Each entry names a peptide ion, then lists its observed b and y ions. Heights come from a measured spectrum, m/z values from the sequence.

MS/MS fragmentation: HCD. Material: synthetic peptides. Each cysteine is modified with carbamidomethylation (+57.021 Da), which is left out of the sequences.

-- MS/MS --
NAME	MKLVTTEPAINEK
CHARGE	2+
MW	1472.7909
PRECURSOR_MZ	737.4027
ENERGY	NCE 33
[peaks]
1) peak(147.11, 16.00) <y1>
2) peak(260.14, 56.01) <b2>
3) peak(276.16, 7.00) <y2>
4) peak(373.23, 56.98) <b3>
5) peak(390.20, 39.99) <y3>
6) peak(472.30, 21.00) <b4>
7) peak(503.28, 14.00) <y4>
8) peak(573.34, 3.00) <b5>
9) peak(574.32, 3.00) <y5>
10) peak(671.37, 100.00) <y6>
11) peak(671.88, 9.00) <y12^2>
12) peak(674.39, 2.00) <b6>
13) peak(800.41, 12.00) <y7>
14) peak(803.43, 6.00) <b7>
15) peak(901.46, 23.00) <y8>
16) peak(971.52, 3.00) <b9>
17) peak(1002.51, 70.02) <y9>
18) peak(1084.61, 6.00) <b10>
19) peak(1101.58, 42.99) <y10>
20) peak(1198.65, 2.00) <b11>
21) peak(1214.66, 39.99) <y11>

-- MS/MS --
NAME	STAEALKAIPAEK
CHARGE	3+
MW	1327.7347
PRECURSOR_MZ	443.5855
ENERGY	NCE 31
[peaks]
1) peak(147.11, 18.99) <y1>
2) peak(189.09, 21.00) <b2>
3) peak(222.63, 6.00) <y4^2>
4) peak(276.16, 11.00) <y2>
5) peak(347.19, 7.00) <y3>
6) peak(378.73, 6.00) <y7^2>
7) peak(389.17, 1.00) <b4>
8) peak(435.28, 3.00) <y8^2>
9) peak(444.25, 100.00) <y4>
10) peak(460.20, 2.00) <b5>
11) peak(470.79, 15.00) <y9^2>
12) peak(527.30, 2.00) <b11^2>
13) peak(535.32, 14.00) <y10^2>
14) peak(557.33, 9.00) <y5>
15) peak(570.83, 64.99) <y11^2>
16) peak(573.29, 2.00) <b6>
17) peak(621.36, 18.01) <y12^2>
18) peak(628.37, 28.00) <y6>
19) peak(701.38, 2.00) <b7>
20) peak(756.46, 21.00) <y7>
21) peak(772.42, 9.00) <b8>
22) peak(869.55, 7.00) <y8>
23) peak(885.50, 1.00) <b9>
24) peak(940.58, 6.00) <y9>
25) peak(1069.63, 1.00) <y10>

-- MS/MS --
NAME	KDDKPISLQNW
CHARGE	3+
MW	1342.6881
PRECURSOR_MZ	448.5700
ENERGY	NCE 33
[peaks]
1) peak(205.10, 100.00) <y1>
2) peak(244.13, 28.76) <b2>
3) peak(292.66, 12.33) <b5^2>
4) peak(319.14, 15.07) <y2>
5) peak(349.20, 13.70) <b6^2>
6) peak(359.16, 35.62) <b3>
7) peak(392.71, 16.44) <b7^2>
8) peak(449.26, 28.76) <b8^2>
9) peak(487.25, 46.59) <b4>
10) peak(513.28, 12.33) <b9^2>
11) peak(570.31, 8.22) <b10^2>
12) peak(584.30, 8.22) <b5>
13) peak(697.39, 13.70) <b6>
14) peak(784.42, 9.59) <b7>
15) peak(897.50, 13.70) <b8>
16) peak(1025.56, 2.74) <b9>

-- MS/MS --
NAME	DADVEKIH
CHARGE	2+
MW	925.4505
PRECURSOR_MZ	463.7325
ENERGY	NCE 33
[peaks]
1) peak(156.08, 100.00) <y1>
2) peak(187.07, 79.00) <b2>
3) peak(263.65, 2.00) <y4^2>
4) peak(269.16, 38.99) <y2>
5) peak(302.10, 75.00) <b3>
6) peak(313.19, 17.00) <y5^2>
7) peak(370.70, 28.00) <y6^2>
8) peak(397.26, 27.00) <y3>
9) peak(401.17, 7.00) <b4>
10) peak(406.22, 17.00) <y7^2>
11) peak(526.30, 71.00) <y4>
12) peak(530.21, 5.00) <b5>
13) peak(625.37, 37.99) <y5>
14) peak(740.39, 56.01) <y6>
15) peak(771.39, 7.00) <b7>

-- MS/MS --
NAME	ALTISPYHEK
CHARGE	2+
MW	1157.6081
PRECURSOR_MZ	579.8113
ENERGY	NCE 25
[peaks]
1) peak(147.11, 3.00) <y1>
2) peak(185.13, 33.01) <b2>
3) peak(276.16, 4.00) <y2>
4) peak(286.18, 34.01) <b3>
5) peak(380.68, 6.00) <y6^2>
6) peak(399.26, 4.00) <b4>
7) peak(413.21, 6.00) <y3>
8) peak(437.23, 3.00) <y7^2>
9) peak(486.29, 4.00) <b5>
10) peak(487.75, 52.98) <y8^2>
11) peak(544.29, 10.00) <y9^2>
12) peak(576.28, 3.00) <y4>
13) peak(673.33, 46.00) <y5>
14) peak(760.36, 100.00) <y6>
15) peak(873.45, 41.99) <y7>
16) peak(883.47, 3.00) <b8>
17) peak(974.49, 70.02) <y8>
18) peak(1012.51, 3.00) <b9>

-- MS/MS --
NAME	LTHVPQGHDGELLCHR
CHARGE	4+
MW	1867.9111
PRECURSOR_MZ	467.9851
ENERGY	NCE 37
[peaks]
1) peak(156.59, 4.00) <y2^2>
2) peak(175.12, 52.00) <y1>
3) peak(215.14, 9.00) <b2>
4) peak(236.61, 7.00) <y3^2>
5) peak(293.15, 5.00) <y4^2>
6) peak(312.18, 33.01) <y2>
7) peak(349.69, 7.00) <y5^2>
8) peak(352.20, 37.01) <b3>
9) peak(451.27, 11.00) <b4>
10) peak(472.21, 100.00) <y3>
11) peak(473.56, 8.00) <y12^3>
12) peak(521.76, 5.00) <b10^2>
13) peak(568.77, 6.00) <y9^2>
14) peak(585.29, 38.99) <y4>
15) peak(586.28, 27.00) <b11^2>
16) peak(597.28, 10.00) <y10^2>
17) peak(698.38, 20.00) <y5>
18) peak(709.83, 18.01) <y12^2>
19) peak(759.37, 6.00) <y13^2>
20) peak(884.44, 22.00) <y7>
21) peak(999.47, 18.01) <y8>
22) peak(1193.55, 6.00) <y10>

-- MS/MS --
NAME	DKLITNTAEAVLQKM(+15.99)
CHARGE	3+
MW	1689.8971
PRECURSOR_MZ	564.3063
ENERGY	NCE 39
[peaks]
1) peak(166.05, 24.00) <y1>
2) peak(244.13, 15.00) <b2>
3) peak(268.15, 7.00) <y4^2>
4) peak(294.15, 100.00) <y2>
5) peak(317.68, 2.00) <y5^2>
6) peak(343.20, 3.00) <b6^2>
7) peak(357.21, 23.00) <b3>
8) peak(393.72, 7.00) <b7^2>
9) peak(422.21, 30.00) <y3>
10) peak(429.24, 3.00) <b8^2>
11) peak(470.30, 28.00) <b4>
12) peak(535.29, 54.00) <y4>
13) peak(571.34, 13.00) <b5>
14) peak(634.36, 18.99) <y5>
15) peak(635.36, 8.00) <b12^2>
16) peak(685.39, 14.00) <b6>
17) peak(699.39, 2.00) <b13^2>
18) peak(705.40, 17.00) <y6>
19) peak(786.44, 13.00) <b7>
20) peak(834.44, 12.00) <y7>
21) peak(857.47, 8.00) <b8>
22) peak(986.52, 9.00) <b9>
23) peak(1057.55, 7.00) <b10>

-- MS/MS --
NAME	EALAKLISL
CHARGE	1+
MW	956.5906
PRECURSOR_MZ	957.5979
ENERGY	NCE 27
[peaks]
1) peak(201.09, 6.00) <b2>
2) peak(314.17, 18.99) <b3>
3) peak(385.21, 26.00) <b4>
4) peak(513.30, 18.01) <b5>
5) peak(573.40, 15.00) <y5>
6) peak(626.39, 100.00) <b6>
7) peak(644.43, 7.00) <y6>
8) peak(739.47, 89.01) <b7>
9) peak(757.52, 3.00) <y7>
10) peak(826.50, 21.00) <b8>

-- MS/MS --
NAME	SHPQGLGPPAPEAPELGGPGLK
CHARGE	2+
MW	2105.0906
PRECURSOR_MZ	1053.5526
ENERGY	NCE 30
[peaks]
1) peak(147.11, 1.00) <y1>
2) peak(225.10, 17.00) <b2>
3) peak(322.15, 3.00) <b3>
4) peak(414.27, 12.00) <y4>
5) peak(450.21, 8.00) <b4>
6) peak(471.29, 8.00) <y5>
7) peak(507.23, 7.00) <b5>
8) peak(528.31, 12.00) <y6>
9) peak(620.32, 26.00) <b6>
10) peak(641.40, 8.00) <y7>
11) peak(677.34, 28.00) <b7>
12) peak(715.39, 14.00) <y15^2>
13) peak(743.90, 2.00) <y16^2>
14) peak(774.39, 4.00) <b8>
15) peak(828.95, 3.00) <y18^2>
16) peak(867.49, 18.01) <y9>
17) peak(923.96, 3.00) <b20^2>
18) peak(938.53, 9.00) <y10>
19) peak(941.51, 100.00) <y20^2>
20) peak(942.48, 49.00) <b10>
21) peak(1010.04, 2.00) <y21^2>
22) peak(1164.63, 32.01) <y12>
23) peak(1168.57, 4.00) <b12>
24) peak(1235.66, 3.00) <y13>
25) peak(1239.61, 8.00) <b13>
26) peak(1332.72, 10.00) <y14>
27) peak(1429.77, 28.00) <y15>
28) peak(1465.71, 3.00) <b15>
29) peak(1486.79, 22.00) <y16>
30) peak(1578.79, 3.00) <b16>
31) peak(1599.87, 3.00) <y17>
32) peak(1656.90, 5.00) <y18>
33) peak(1692.83, 2.00) <b18>

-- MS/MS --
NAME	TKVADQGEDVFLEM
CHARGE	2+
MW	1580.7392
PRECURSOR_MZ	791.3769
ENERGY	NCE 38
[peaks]
1) peak(150.06, 83.69) <y1>
2) peak(230.15, 32.64) <b2>
3) peak(279.10, 20.41) <y2>
4) peak(329.22, 20.41) <b3>
5) peak(392.18, 4.08) <y3>
6) peak(400.26, 20.41) <b4>
7) peak(415.21, 4.08) <b8^2>
8) peak(472.72, 12.24) <b9^2>
9) peak(515.28, 32.64) <b5>
10) peak(643.34, 14.28) <b6>
11) peak(700.36, 4.08) <b7>
12) peak(829.41, 12.24) <b8>
13) peak(944.43, 100.00) <b9>
14) peak(1043.50, 69.38) <b10>
15) peak(1190.57, 30.62) <b11>

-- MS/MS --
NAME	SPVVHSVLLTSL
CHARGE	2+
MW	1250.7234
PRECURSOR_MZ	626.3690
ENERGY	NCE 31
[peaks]
1) peak(132.10, 26.00) <y1>
2) peak(185.09, 6.00) <b2>
3) peak(219.13, 93.99) <y2>
4) peak(284.16, 22.00) <b3>
5) peak(320.18, 22.00) <y3>
6) peak(353.70, 4.00) <b7^2>
7) peak(383.23, 7.00) <b4>
8) peak(410.24, 18.01) <b8^2>
9) peak(433.27, 5.00) <y4>
10) peak(466.78, 5.00) <b9^2>
11) peak(517.31, 7.00) <b10^2>
12) peak(520.29, 18.01) <b5>
13) peak(607.32, 21.00) <b6>
14) peak(706.39, 39.99) <b7>
15) peak(732.45, 11.00) <y7>
16) peak(819.47, 100.00) <b8>
17) peak(932.56, 66.99) <b9>
18) peak(1033.60, 18.01) <b10>